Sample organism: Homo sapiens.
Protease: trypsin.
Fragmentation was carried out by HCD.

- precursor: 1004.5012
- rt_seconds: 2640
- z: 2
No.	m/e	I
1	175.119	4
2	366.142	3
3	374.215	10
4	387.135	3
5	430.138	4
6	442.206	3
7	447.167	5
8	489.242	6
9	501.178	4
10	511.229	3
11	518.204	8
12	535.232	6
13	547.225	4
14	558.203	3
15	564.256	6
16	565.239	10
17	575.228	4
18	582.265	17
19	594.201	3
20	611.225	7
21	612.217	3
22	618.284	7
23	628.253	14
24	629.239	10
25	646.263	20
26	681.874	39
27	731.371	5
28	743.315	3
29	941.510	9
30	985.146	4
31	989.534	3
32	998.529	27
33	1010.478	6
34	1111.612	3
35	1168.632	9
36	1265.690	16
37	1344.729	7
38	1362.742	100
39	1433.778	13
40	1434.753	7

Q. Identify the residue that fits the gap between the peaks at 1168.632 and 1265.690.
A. The two peaks differ by 97.058; this matches proline (P), residue mass 97.053.

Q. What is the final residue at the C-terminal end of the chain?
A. R, that is, arginine.

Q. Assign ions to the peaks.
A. 1362.742 [y13] | 681.874 [y13^2] | 998.529 [y9] | 646.263 [b7] | 582.265 [b7-64] | 1265.690 [y12] | 628.253 [b7-18] | 1433.778 [y14] | 629.239 [b7-17] | 374.215 [y3] | 1168.632 [y11] | 941.510 [y8] | 1344.729 [y13-18] | 618.284 [y5] | 489.242 [y4] | 1010.478 [b11] | 731.371 [y6] | 447.167 [b5] | 175.119 [y1] | 575.228 [b6] | 430.138 [b5-17] | 1111.612 [y10] | 558.203 [b6-17] | 743.315 [b8] | 511.229 [b6-64]

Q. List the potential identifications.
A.
  GM[Oxidation]GGQQAPPGLGPILEDQAR (prob. 99%)

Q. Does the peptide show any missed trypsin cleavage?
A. None.